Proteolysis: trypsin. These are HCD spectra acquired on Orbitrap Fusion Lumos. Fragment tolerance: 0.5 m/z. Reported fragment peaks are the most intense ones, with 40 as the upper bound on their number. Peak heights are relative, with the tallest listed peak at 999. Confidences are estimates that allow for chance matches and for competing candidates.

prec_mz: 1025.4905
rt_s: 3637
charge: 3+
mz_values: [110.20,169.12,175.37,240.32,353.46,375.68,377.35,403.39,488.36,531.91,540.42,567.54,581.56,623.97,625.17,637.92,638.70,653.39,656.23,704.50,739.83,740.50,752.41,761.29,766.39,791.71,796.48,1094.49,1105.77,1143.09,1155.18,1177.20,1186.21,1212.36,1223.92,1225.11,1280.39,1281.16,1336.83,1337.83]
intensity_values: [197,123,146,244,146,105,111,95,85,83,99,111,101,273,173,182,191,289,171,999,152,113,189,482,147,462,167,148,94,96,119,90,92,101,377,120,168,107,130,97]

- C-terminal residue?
  It is arginine (R).

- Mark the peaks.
  y1 (175.37); y3 (377.35); y6 (704.50); y7 (791.71); y10 (1094.49); y11 (1223.92); y12 (1336.83); y20++ (1105.77); y21++ (1155.18); y23++ (1280.39); b4 (353.46); b6 (653.39); b7 (766.39); b12++ (637.92); b14++ (761.29); b15++ (796.48); b22++ (1186.21); b22-H2O++ (1177.20); y4-H2O or a5 (488.36); imm(H) (110.20); y11 iso1 (1225.11); y12 iso1 (1337.83)

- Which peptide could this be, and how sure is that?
  IPAAYHLVSQGHMDAFLESSESPTETTR 99%

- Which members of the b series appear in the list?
  b4, b6, b7, b12, b14, b15 and b22.

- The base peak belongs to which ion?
  The ion at m/z 704.50 is y6, corresponding to the last 6 residues (PTETTR), charge 1+.

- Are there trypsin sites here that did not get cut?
  Count: 0.

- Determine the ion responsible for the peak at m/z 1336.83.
  Peak m/z 1336.83 -> y12: the last 12 residues (LESSESPTETTR), charge 1+.